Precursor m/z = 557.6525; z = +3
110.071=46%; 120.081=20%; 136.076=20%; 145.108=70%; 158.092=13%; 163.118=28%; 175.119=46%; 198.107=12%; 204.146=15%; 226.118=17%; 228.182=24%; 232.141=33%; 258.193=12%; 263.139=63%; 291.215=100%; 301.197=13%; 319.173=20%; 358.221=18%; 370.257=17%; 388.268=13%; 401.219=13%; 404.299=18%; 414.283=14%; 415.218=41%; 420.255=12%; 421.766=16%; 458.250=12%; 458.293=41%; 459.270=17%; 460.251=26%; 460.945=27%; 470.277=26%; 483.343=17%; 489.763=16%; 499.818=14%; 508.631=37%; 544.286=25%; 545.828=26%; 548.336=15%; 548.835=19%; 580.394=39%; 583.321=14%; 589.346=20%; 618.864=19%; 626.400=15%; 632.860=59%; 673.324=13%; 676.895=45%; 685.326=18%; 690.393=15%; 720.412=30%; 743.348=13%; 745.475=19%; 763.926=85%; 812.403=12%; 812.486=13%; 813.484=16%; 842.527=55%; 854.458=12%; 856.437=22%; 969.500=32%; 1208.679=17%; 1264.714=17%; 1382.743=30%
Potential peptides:
1) [+144.1021]-SSPQERPPLK[+144.1021]PF (prob. 0.99)
Chemical formula: C71[13C]6H123N19[15N]2O20; Theoretical neutral mass: 1669.9395 Da; Precursor error: -2.3 ppm; Species: Mus musculus; Specificity: one end was not made by the enzyme; Order taken from the database: P3-Q4, P8-K10, P11-F12
Peak identities:
  120.081 imm(F)
  145.108 whole tag
  204.146 a1
  232.141 b1
  263.139 y2
  319.173 b2
  415.218 b6²⁺
  421.766 y6²⁺
  483.343 internal PLK[+144.1021]
  499.818 y7²⁺
  544.286 b4
  580.394 internal PPLK[+144.1021]
  673.324 b5
  676.895 y10²⁺
  720.412 y11²⁺
  745.475 y5
  812.403 b6-NH3
  842.527 y6

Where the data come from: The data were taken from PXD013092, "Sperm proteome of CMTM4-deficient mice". Origin (species): Mus musculus. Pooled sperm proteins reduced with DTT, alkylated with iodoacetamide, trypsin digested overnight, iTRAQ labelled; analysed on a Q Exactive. Recorded for this sample: material: sperm; itraq mix: Cmtm4 knockout and wild type. Digestion of the proteins employed trypsin. Mass spectrometer used: Q Exactive.